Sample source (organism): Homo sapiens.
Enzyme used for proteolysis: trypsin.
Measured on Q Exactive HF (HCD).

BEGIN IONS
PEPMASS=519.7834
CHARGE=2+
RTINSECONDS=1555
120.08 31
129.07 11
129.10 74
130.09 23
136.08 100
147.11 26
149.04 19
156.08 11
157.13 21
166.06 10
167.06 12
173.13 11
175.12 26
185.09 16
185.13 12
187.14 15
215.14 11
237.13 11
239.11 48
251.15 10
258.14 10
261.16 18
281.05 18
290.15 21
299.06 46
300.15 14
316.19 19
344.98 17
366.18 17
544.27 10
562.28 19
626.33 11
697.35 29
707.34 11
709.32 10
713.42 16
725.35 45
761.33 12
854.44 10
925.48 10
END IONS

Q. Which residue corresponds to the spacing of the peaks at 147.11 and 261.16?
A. The spacing of 114.05 matches asparagine (N), whose residue mass is 114.04.

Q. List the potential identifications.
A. LADLHLDNK
Probability: 99%
Other candidates: none

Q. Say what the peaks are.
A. 129.10 y1-H2O | 130.09 y1-NH3 | 147.11 y1 | 157.13 a2 | 185.13 b2 | 261.16 y2 | 300.15 b3 | 626.33 y5 | 854.44 y7 | 925.48 y8

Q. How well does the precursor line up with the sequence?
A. Calc. m/z 519.7826, error +1.6 ppm.

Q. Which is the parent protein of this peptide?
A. Ketosamine-3-kinase (FN3KRP, Q9HA64), residues 107 to 115.